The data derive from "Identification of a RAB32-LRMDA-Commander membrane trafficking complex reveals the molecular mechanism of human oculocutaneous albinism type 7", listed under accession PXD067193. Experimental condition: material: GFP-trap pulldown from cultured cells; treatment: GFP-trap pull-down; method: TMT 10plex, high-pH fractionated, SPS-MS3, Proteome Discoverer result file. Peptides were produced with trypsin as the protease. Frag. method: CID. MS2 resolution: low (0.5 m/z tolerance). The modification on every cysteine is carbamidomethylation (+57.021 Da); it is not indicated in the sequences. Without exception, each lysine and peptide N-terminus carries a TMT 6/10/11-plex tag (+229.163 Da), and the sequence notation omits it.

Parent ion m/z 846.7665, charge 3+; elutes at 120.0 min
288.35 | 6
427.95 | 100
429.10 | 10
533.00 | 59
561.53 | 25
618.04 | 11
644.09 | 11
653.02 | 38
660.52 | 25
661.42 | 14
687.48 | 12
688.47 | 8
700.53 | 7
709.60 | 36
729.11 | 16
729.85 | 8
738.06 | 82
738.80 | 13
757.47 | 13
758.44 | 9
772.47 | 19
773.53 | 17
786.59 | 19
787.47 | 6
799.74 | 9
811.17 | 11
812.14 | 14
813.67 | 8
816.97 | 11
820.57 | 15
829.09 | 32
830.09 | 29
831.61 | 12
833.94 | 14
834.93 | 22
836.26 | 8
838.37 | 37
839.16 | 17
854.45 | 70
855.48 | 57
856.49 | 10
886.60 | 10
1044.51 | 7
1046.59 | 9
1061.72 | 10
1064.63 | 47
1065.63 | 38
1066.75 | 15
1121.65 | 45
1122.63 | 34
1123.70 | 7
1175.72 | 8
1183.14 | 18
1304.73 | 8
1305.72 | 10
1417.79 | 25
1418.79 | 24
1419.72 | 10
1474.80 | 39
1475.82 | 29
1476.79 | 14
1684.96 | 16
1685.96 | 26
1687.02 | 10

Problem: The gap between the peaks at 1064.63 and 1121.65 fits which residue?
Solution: The separation is 57.02, consistent with glycine (G) at residue mass 57.02.

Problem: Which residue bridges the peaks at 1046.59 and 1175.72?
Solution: The gap equals 129.13 and corresponds to glutamate (E), which has a residue mass of 129.04.

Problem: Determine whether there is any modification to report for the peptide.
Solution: Modifications to report: none.

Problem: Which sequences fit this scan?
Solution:
- DLSNINCEELGPLPPGWEIR	0.99

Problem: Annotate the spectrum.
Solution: [(288.35, "y2"), (427.95, "y7++"), (533.00, "y9++"), (561.53, "y10++"), (618.04, "y11++"), (653.02, "b9++"), (660.52, "y5"), (661.42, "y5 isotope"), (700.53, "b10-H2O++"), (709.60, "b10++"), (729.11, "b11-H2O++"), (738.06, "b11++"), (757.47, "y6"), (772.47, "b5"), (786.59, "b12++"), (833.94, "b13-H2O++"), (854.45, "y7"), (886.60, "b6"), (1046.59, "b7"), (1061.72, "b17++"), (1064.63, "y9"), (1065.63, "y9 isotope"), (1121.65, "y10"), (1122.63, "y10 isotope"), (1175.72, "b8"), (1304.73, "b9"), (1417.79, "b10"), (1418.79, "b10 isotope"), (1474.80, "b11"), (1475.82, "b11 isotope"), (1684.96, "b13")]

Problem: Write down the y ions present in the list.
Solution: y2, y5, y6, y7, y9, y10 and y11.